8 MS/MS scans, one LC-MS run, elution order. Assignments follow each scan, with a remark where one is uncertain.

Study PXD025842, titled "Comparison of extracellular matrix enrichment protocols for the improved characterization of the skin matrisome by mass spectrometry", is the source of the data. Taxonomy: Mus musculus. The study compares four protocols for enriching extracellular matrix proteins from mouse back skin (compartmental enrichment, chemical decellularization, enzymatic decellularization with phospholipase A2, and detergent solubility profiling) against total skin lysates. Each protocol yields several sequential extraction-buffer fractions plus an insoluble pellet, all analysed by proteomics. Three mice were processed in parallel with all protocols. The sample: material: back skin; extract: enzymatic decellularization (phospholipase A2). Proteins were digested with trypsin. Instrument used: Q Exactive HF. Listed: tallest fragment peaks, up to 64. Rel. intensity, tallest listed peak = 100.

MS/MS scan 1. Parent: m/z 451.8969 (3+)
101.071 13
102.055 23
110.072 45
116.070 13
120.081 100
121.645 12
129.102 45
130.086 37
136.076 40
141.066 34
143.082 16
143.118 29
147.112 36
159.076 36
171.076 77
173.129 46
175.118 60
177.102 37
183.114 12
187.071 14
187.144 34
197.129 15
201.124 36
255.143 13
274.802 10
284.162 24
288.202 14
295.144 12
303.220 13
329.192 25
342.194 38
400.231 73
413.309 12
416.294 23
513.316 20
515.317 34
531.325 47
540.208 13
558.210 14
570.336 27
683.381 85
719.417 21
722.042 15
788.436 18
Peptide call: GEGGSP[+15.9949]GLP[+15.9949]GIAGPR (leaning, 70%) / another sequence or form (doubtful, 30%)
Neutral mass: 1352.669 Da
Marked peaks: y7 (683.381) | y4 (400.231) | y1 (175.118) | y7²⁺ (342.194) | a2 (159.076) | y6 (570.336) | y3 (329.192) | int. P[+15.9949]GL (284.162) | immonium E (102.055) | y5 (513.316) | b2 (187.071) | b7 (558.210) | b7-H2O (540.208) | y2-NH3 (255.143)

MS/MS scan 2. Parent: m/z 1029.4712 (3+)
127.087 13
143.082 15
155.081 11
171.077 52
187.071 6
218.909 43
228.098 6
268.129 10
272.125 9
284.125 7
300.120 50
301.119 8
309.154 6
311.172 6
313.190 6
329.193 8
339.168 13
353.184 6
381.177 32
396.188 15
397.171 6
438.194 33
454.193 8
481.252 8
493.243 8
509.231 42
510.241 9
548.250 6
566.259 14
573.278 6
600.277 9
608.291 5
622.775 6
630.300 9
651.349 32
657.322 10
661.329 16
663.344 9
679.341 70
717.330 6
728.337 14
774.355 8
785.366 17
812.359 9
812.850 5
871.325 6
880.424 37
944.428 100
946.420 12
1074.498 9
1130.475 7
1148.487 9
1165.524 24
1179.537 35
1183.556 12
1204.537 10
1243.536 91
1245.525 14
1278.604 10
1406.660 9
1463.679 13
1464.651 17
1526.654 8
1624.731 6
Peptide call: GLP[+15.9949]GPP[+15.9949]GAP[+15.9949]GPQGFQGPPGEP[+15.9949]GEP[+15.9949]GGSGPM[+15.9949]GPR (doubtful, 35%) / another sequence or form (leaning, 65%)
Neutral mass: 3085.392 Da
Marked peaks: y10 (944.428) | y13 (1243.536) | b8 (679.341) | int. GEP[+15.9949] (300.120) | int. P[+15.9949]GPP[+15.9949]GA (509.231) | y10-CH4SO (880.424) | y13-CH4SO (1179.537) | int. P[+15.9949]GPP[+15.9949] (381.177) | a8 (651.349) | b8-H2O (661.329) | int. P[+15.9949]GPQ (396.188) | b16 (1463.679) | int. PP[+15.9949]GA (339.168) | b14 (1278.604) | y25²⁺ (1204.537) | int. P[+15.9949]GP (268.129) | y17²⁺ (812.359) | b15 (1406.660) | y6 (630.300) | int. P[+15.9949]GPQGF (600.277) | y16 (1526.654) | y8 (774.355) | y3 (329.193) | int. PGEP[+15.9949]G (454.193) | int. PGE (284.125) | y12 (1130.475) | y5 (573.278) | y7 (717.330) | int. PGEP[+15.9949] (397.171) | int. GPPG (309.154) | int. P[+15.9949]GG (228.098)

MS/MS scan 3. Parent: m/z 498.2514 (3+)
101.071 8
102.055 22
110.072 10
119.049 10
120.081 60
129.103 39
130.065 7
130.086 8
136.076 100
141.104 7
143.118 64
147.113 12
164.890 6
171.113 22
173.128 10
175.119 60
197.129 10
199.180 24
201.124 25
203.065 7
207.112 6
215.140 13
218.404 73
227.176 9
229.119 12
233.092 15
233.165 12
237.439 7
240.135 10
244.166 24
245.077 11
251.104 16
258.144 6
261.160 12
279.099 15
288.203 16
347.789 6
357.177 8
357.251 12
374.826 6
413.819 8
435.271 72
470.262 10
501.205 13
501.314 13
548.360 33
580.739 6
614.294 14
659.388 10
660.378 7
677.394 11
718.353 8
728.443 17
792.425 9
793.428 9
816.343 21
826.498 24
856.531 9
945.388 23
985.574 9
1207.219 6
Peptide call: NDRN[+0.9840]LSDEIFLR (tentative, 50%) / N[+0.9840]DRNLSDEIFLR (tentative, 50%)
The doubt is over which residue is modified.
Source protein: Transmembrane glycoprotein NMB (Gpnmb, Q99P91)
Neutral mass: 1491.732 Da
Marked peaks (best match): y3 (435.271) | immonium F (120.081) | y1 (175.119) | y4 (548.360) | b8 (945.388) | immonium E (102.055) | b7 (816.343) | y2 (288.203) | b4²⁺ (251.104) | b5 (614.294) | b4 (501.205) | y5 (677.394) | y5-H2O (659.388) | y6 (792.425) | y5-NH3 (660.378)

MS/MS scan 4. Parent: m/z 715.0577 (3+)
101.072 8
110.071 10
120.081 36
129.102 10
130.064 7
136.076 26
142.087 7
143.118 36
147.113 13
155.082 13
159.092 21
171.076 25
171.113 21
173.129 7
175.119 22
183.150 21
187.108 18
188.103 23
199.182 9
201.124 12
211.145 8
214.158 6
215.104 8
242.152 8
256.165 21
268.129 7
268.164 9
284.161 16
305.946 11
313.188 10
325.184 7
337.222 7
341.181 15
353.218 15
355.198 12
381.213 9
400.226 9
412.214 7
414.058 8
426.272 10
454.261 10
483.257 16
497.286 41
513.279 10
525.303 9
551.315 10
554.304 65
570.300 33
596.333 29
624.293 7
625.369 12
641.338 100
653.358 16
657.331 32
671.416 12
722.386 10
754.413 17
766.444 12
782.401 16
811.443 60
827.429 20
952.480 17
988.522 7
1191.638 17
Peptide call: GLP[+15.9949]GIAGALGEP[+15.9949]GPLGISGPPGAR (leaning, 65%) / another sequence or form (doubtful, 35%)
Neutral mass: 2142.151 Da
Marked peaks: y7 (641.338) | y6 (554.304) | y9 (811.443) | y5 (497.286) | a2 (143.118) | y13²⁺ (596.333) | int. P[+15.9949]G (171.076) | y1 (175.119) | a3 (256.165) | b2 (171.113) | int. PL-CO (183.150) | y13 (1191.638) | y8 (754.413) | b8 (653.358) | int. P[+15.9949]GIAGA (483.257) | b3 (284.161) | b4 (341.181) | int. GP (155.082) | b9 (766.444) | a8 (625.369) | int. P[+15.9949]GIA (355.198) | int. IS (201.124) | a5 (426.272) | a4 (313.188) | int. P[+15.9949]GPLGI (551.315) | b5 (454.261) | int. GPL (268.164) | y4 (400.226) | int. P[+15.9949]GPL (381.213) | b6 (525.303) | int. PL (211.145) | int. GIA (242.152) | int. IS-CO (173.129) | int. GPLG (325.184) | int. P[+15.9949]GP (268.129)

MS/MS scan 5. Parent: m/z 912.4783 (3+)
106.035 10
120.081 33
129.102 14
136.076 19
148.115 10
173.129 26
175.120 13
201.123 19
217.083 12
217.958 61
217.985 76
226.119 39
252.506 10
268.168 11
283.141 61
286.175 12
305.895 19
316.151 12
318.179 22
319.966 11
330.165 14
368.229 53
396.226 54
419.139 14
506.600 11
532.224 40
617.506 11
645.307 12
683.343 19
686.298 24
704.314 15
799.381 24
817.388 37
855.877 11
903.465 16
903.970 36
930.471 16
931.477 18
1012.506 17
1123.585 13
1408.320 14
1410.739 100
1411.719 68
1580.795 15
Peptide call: ISDTN[+0.9840]ITAIPQGLPTSLTEVHLDGNK (fairly confident, 90%)
Calculated monoisotopic mass: 2734.4025 Da
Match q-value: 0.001
Source protein: Decorin (Dcn, P28654)
Neutral mass: 2734.413 Da
Marked peaks: y13 (1410.739) | int. PQG (283.141) | int. IPQG (396.226) | b5 (532.224) | b8 (817.388) | a2 (173.129) | b8-H2O (799.381) | y3 (318.179) | y6 (683.343) | b2 (201.123) | b9 13C (931.477) | y9 (1012.506) | y17²⁺ (903.465) | b9 (930.471) | int. SDTN[+0.9840] (419.139) | int. TN[+0.9840]I (330.165) | y1-H2O (129.102) | int. ITA (286.175) | b6 (645.307) | b3 (316.151)

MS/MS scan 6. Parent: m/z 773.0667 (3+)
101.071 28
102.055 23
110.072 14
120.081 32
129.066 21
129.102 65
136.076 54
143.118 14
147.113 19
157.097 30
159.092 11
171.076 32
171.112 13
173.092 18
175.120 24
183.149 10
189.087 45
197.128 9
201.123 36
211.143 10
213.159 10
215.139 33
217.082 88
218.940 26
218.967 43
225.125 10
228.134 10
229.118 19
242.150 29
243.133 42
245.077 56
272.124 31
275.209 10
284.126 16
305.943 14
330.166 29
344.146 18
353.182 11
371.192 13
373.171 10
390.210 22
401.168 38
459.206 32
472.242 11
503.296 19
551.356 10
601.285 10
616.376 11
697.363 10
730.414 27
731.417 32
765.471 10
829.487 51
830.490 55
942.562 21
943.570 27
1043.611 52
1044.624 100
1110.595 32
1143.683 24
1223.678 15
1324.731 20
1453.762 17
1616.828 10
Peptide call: TDLEIQYETLSEELTYLKK at M+1 (fairly confident, 95%)
Calculated monoisotopic mass: 2315.1784 Da
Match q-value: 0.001
Source protein: Keratin, type I cytoskeletal 25 (Krt25, Q8VCW2)
Neutral mass: 2316.178 Da (M+1 peak)
Marked peaks: b2 (217.082) | y1-H2O (129.102) | immonium Y (136.076) | a2 (189.087) | b4 (459.206) | y9 (1110.595) | b3 (330.166) | immonium Q (101.071) | immonium E (102.055) | y11 (1324.731) | y1 (147.113) | y12 (1453.762) | y10 (1223.678) | int. EIQ (371.192) | int. EIQ-H2O (353.182) | y13 (1616.828) | y4 (551.356) | y2 (275.209)

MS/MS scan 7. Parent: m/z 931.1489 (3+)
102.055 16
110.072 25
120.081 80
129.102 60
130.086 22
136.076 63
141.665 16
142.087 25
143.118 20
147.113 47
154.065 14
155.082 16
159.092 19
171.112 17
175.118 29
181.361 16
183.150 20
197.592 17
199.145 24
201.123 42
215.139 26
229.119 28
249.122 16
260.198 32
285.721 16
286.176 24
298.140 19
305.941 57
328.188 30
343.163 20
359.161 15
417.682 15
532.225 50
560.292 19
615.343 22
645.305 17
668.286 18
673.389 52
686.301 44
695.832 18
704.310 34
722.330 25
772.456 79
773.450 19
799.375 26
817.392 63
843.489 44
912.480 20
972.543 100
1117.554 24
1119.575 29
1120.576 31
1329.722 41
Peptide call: QIRNFLTEDSADLDSIEAVANEVLK at M+1 (fairly confident, 90%)
Calculated monoisotopic mass: 2789.4083 Da
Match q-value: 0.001
Source protein: Laminin subunit beta-1 (Lamb1, P02469)
Neutral mass: 2790.425 Da (M+1 peak)
Marked peaks: y9 (972.543) | immonium F (120.081) | b6 (772.456) | y1-H2O (129.102) | y6 (673.389) | y1 (147.113) | y8 (843.489) | y2 (260.198) | y6-H2O²⁺ (328.188) | b9 (1117.554) | y1-NH3 (130.086) | int. NEV (343.163) | b12²⁺ (695.832) | immonium E (102.055)

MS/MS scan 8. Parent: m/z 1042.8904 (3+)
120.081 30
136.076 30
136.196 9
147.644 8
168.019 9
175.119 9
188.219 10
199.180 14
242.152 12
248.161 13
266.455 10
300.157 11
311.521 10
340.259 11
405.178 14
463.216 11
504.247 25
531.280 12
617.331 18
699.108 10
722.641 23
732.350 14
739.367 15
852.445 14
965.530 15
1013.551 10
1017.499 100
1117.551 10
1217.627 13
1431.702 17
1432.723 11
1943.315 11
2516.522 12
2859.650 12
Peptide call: LGEYYLLLLPGSYVIN[+0.9840]VTVPGHDSYLTK at M+1 (fairly confident, 90%)
Calculated monoisotopic mass: 3124.6373 Da
Source protein: Carboxypeptidase M (Cpm, Q80V42)
Neutral mass: 3125.649 Da (M+1 peak)
Marked peaks: y9 (1017.499) | immonium Y (136.076) | int. PGSYV (504.247) | int. PGSYVI (617.331) | y13 (1431.702) | b6 (739.367) | b8 (965.530) | int. PGSY (405.178) | b7 (852.445) | y11 (1217.627) | y2 (248.161) | int. LLL (340.259) | b3 (300.157) | b4 (463.216)